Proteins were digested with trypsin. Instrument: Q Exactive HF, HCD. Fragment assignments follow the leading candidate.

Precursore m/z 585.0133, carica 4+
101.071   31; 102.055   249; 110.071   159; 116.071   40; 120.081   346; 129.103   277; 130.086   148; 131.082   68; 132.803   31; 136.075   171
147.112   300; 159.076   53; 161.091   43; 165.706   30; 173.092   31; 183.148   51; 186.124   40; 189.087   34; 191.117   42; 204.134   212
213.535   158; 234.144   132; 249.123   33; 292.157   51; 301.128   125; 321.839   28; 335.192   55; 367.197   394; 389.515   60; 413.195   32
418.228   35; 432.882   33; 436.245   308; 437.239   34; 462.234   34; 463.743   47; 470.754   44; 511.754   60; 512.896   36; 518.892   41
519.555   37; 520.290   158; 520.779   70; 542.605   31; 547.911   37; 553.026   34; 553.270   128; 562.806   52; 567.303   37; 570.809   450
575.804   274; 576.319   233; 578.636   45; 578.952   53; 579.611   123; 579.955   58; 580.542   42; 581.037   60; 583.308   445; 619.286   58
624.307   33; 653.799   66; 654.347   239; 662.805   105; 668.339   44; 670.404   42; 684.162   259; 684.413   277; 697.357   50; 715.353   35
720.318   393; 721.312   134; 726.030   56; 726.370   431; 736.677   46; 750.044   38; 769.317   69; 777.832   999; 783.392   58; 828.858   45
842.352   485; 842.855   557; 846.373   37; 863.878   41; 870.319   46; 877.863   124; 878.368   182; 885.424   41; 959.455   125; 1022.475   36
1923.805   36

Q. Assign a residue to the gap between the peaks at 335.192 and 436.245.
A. Here the gap is 101.053, a match for threonine (T) with its residue mass of 101.048.

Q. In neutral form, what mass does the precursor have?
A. The calculation (m/z − 1.00728) × 4 returns 2336.024 Da.

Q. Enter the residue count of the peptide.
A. Number of residues: 20.

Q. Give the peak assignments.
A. imm E (102.055); imm H (110.071); imm F (120.081); y1-H2O (129.103); y1-NH3 (130.086); internal-AS-CO (131.082); imm Y (136.075); y1 (147.112); internal-AS (159.076); internal-TS-CO (161.091); internal-TS (189.087); y2 (234.144); internal-FT (249.123); y5++ (292.157); y3 (335.192); b9+++ (389.515); b10+++ (413.195); y4-H2O (418.228); y4 (436.245); b13+++ (518.892); y5 (583.308); b10++ (619.286); b11-H2O++ (653.799); y6 (654.347); b11++ (662.805); b12++ (720.318); b5 (726.370); b13-NH3++ (769.317); b13++ (777.832); y7 (783.392); b14++ (842.352); b14++ iso1 (842.855); b15++ (877.863); b15++ iso1 (878.368)

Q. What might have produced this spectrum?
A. SYYRRTHSDASDDEAFTTSK
Certainty: strong

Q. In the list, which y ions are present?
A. y1, y2, y3, y4, y5, y6 and y7.